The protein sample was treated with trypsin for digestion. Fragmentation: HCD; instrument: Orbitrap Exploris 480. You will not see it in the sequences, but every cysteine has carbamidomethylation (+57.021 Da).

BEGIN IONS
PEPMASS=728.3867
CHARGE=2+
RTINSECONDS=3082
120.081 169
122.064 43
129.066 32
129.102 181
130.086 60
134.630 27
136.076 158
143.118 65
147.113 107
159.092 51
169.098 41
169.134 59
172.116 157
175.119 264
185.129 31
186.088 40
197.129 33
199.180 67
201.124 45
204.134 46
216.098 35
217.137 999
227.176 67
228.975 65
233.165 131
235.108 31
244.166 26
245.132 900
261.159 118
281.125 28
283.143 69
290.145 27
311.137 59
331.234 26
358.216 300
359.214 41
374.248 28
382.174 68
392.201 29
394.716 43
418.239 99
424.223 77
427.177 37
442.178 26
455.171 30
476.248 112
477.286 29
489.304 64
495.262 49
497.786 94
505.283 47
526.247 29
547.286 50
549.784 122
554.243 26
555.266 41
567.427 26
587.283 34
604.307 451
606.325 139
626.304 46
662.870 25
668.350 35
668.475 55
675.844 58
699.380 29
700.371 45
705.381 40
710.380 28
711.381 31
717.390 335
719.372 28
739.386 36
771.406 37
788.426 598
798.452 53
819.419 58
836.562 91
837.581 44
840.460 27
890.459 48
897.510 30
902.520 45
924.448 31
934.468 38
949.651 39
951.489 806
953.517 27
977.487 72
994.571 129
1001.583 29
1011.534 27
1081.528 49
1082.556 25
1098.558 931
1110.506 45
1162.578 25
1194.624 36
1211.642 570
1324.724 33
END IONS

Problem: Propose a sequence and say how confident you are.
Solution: MIIFYAIGEKDR (prob. 99%)

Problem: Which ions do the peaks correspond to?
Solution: F immonium (120.081) | Y immonium (136.076) | y1 (175.119) | internal AI (185.129) | internal II-CO (199.180) | a2 (217.137) | internal II (227.176) | internal IF-CO (233.165) | internal YA (235.108) | b2 (245.132) | internal IF (261.159) | internal FY-CO (283.143) | y2 (290.145) | internal FY (311.137) | b3 (358.216) | internal FYA (382.174) | y7^2 (394.716) | y3 (418.239) | internal IFY (424.223) | y8^2 (476.248) | a4 (477.286) | internal IFYA (495.262) | b4 (505.283) | y4 (547.286) | y9^2 (549.784) | y5-NH3 (587.283) | y5 (604.307) | y10^2 (606.325) | y11^2 (662.870) | b5 (668.350) | y6-H2O (699.380) | y6-NH3 (700.371) | y6 (717.390) | b6 (739.386) | y7-NH3 (771.406) | y7 (788.426) | y8-NH3 (934.468) | y8 (951.489) | y9-NH3 (1081.528) | y9 (1098.558) | y10-NH3 (1194.624) | y10 (1211.642) | y11 (1324.724)